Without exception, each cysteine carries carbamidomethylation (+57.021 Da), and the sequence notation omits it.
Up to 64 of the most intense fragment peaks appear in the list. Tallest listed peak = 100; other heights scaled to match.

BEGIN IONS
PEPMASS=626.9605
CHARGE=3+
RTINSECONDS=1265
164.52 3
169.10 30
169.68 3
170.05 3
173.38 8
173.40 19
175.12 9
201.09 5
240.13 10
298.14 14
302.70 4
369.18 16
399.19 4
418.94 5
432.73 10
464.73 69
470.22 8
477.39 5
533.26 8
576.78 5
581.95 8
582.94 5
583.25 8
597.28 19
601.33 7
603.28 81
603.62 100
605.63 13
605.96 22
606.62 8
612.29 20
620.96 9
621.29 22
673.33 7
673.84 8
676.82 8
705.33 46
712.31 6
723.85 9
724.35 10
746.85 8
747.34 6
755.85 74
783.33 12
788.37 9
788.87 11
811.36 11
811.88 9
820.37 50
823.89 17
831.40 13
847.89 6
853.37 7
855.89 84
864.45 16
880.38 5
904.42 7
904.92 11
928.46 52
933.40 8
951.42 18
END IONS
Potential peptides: {"APAQ[+0.9840]TGQ[+0.9840]ASHPPM[+15.9949]TPVDR": "90%"}
PTMs: deamidation on Q4, deamidation on Q7 and oxidation on M13
Formula: C78H123N23O29S
Monoisotopic mass: 1877.8578 Da
Precursor error: +1.0 ppm
Bonds covered: 11 of 17
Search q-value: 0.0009
Protein's organism: Ferrimicrobium acidiphilum
Precursor neutral mass: 1877.860 Da
Order not shown by the fragments: A8-S9, P12-D17
Explained peaks:
603.62	y17^3 iso1
855.89	y16^2
603.28	y17^3
755.85	y14^2
464.73	y8^2
928.46	y8
820.37	y15^2
705.33	y13^2
169.10	b2
605.96	p-64^3 iso1
621.29	p-17^3
612.29	y11^2
951.42	b10
823.89	y16-64^2
864.45	y8-64
369.18	b4
298.14	PAQ[+0.9840] internal
605.63	p-64^3
831.40	y7
811.36	y15-18^2
904.92	y17^2 iso1
788.87	y15-64^2 iso1
240.13	b3
724.35	y14-64^2 iso1
432.73	y8-64^2
788.37	y15-64^2
723.85	y14-64^2
175.12	y1
673.84	y13-64^2 iso1
470.22	b5
676.82	y12^2
533.26	y9^2
933.40	b10-18
746.85	y14-18^2
904.42	y17^2
673.33	y13-64^2
747.34	y14-17^2
201.09	AQ[+0.9840] internal
399.19	PAQ[+0.9840]T internal

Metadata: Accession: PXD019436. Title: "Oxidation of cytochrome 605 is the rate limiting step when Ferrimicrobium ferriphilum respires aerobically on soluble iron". The origin of the sample is Ferrimicrobium acidiphilum DSM 19497. Proteins were cut into peptides with trypsin. Acquisition details: instrument Orbitrap Fusion, fragmentation HCD.